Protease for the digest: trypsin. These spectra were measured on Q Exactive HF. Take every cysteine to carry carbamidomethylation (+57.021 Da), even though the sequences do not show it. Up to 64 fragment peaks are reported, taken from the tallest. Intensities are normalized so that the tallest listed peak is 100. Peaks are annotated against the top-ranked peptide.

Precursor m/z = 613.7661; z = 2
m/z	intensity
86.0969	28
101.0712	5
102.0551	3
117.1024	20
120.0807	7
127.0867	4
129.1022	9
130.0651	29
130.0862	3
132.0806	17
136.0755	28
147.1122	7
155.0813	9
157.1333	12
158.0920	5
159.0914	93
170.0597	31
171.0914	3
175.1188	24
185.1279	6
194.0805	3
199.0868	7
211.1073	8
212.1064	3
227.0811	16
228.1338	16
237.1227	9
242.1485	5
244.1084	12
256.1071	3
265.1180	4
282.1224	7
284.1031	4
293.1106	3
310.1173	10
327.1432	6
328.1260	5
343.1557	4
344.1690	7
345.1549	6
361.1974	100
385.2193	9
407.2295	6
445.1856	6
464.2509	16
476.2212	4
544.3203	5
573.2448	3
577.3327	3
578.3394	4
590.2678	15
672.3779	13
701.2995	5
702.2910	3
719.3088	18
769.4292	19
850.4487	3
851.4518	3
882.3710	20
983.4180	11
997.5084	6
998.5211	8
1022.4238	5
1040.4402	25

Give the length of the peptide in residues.
9 residues long.

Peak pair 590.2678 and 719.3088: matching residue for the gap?
The gap equals 129.0410 and corresponds to glutamate (E), which has a residue mass of 129.0426.

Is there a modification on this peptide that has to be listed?
No, none.

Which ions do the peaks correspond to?
175.1188 y1 +R | 361.1974 y2 +W | 476.2212 y3 +D | 590.2678 y4 +N | 719.3088 y5 +E | 882.3710 y6 +Y | 983.4180 y7 +T | 1040.4402 y8 +G | 244.1084 b2 +WG | 345.1549 b3 +T | 158.0920 y1-NH3 | 344.1690 y2-NH3 | 573.2448 y4-NH3 | 701.2995 y5-H2O | 1022.4238 y8-H2O | 327.1432 b3-H2O | 237.1227 int TY-CO | 265.1180 int TY | 293.1106 int YE | 102.0551 imm(E) | 136.0755 imm(Y) | 159.0914 imm(W)

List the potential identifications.
WGTYENDWR - almost certain

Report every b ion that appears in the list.
b2 and b3.